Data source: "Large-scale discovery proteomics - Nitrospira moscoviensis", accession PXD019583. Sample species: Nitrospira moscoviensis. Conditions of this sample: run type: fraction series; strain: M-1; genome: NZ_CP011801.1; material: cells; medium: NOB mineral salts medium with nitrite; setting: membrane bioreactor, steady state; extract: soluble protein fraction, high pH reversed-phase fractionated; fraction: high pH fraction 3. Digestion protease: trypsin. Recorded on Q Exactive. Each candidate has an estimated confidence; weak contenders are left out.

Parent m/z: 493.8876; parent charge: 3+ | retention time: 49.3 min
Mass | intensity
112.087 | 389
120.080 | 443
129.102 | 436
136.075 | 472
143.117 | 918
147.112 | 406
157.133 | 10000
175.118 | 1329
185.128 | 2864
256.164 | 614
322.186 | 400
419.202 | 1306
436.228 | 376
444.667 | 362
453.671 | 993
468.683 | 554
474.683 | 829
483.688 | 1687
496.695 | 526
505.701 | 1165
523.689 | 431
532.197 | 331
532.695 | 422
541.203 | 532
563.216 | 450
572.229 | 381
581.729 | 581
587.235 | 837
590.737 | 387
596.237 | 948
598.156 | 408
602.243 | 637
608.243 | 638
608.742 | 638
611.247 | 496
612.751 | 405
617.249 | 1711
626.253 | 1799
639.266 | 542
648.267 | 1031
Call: AIAVDTGYQSNFR with a calcium ion in place of two protons (+37.947 Da); the site is not settled (fairly high)
What each peak is: imm R-NH3 (112.087), imm F (120.080), imm Y (136.075), a2 (157.133), y1 (175.118), b2 (185.128), b3 (256.164), y2 (322.186), y3-NH3 (419.202), y3 (436.228), y9(2+) (563.216), y10(2+) (612.751), y11-H2O(2+) (639.266), y11(2+) (648.267)